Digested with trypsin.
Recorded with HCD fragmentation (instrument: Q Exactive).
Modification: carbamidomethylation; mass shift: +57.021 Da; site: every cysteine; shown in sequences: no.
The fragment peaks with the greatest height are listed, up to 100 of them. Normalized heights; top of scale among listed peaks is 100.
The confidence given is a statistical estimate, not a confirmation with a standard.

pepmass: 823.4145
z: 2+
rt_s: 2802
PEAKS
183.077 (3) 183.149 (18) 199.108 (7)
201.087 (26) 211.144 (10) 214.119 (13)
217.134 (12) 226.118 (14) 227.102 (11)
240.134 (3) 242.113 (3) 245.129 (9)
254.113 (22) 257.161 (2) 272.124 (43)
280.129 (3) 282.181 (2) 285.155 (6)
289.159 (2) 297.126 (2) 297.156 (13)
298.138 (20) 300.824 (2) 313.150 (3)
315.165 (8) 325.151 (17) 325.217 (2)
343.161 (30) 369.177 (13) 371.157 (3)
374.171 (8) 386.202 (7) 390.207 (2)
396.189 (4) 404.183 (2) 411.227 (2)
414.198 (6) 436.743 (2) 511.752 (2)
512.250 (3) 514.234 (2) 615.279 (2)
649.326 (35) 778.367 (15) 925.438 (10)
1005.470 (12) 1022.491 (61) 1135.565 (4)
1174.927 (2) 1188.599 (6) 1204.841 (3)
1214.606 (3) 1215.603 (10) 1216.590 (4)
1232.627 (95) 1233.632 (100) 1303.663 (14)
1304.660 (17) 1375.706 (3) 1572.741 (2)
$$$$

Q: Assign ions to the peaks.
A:
ion	m/z
y2	289.16
y3	390.21
y6	649.33
y7	778.37
y8	925.44
y9	1022.49
y9^2	511.75
y10	1135.57
y11	1232.63
y12	1303.66
b2	201.09
b3	272.12
b4	343.16
b5	414.20
y9-NH3	1005.47
y11-H2O	1214.61
y11-NH3	1215.60
b2-H2O	183.08
b3-H2O	254.11
b4-H2O	325.15
b5-H2O	396.19
a4	315.17
a5	386.20
int. PL-CO	183.15
int. PL	211.14
int. AAA	214.12
int. PF-CO	217.13
int. AAP	240.13
int. PF	245.13
int. APL	282.18
int. AAAA	285.16
int. PFE	374.17
y9^2 iso1	512.25
y11 iso1	1233.63
y12 iso1	1304.66

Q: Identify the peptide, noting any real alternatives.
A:
  EAAAAPLPFEGTTTNR 99%

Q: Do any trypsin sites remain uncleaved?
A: No missed cleavages.

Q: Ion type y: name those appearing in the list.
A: y2, y3, y6, y7, y8, y9, y10, y11 and y12.

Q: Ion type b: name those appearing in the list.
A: b2, b3, b4 and b5.